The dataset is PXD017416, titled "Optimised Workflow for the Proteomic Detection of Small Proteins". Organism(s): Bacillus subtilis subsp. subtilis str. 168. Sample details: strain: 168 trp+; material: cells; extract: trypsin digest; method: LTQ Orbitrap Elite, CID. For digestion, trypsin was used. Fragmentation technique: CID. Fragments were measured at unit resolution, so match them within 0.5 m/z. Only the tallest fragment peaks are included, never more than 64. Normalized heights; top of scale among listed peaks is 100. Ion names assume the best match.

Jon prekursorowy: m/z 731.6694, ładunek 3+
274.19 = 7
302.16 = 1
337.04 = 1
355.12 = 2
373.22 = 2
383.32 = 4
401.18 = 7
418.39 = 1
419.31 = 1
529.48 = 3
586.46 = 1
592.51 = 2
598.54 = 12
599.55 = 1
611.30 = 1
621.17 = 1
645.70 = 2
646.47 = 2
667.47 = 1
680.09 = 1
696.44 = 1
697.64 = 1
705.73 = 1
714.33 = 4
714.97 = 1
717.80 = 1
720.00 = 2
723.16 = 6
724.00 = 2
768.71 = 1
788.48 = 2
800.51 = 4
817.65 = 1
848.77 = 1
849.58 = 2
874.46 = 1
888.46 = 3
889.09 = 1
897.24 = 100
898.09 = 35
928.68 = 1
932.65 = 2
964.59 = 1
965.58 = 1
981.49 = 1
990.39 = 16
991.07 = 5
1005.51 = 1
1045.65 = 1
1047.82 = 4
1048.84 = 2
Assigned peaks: 529.48 = y10++; 897.24 = y16++; 598.54 = y16+++; 990.39 = y18++ +GE; 1047.82 = y19++ +D; 401.18 = b4; 645.70 = b12++; 714.33 = y6-NH3; 373.22 = a4
ID: VDGEPC[Carbamidomethyl]TTYIGPDGAGH[Carbamidomethyl]YVK (medium, 65%); else none of these (very low, 35%)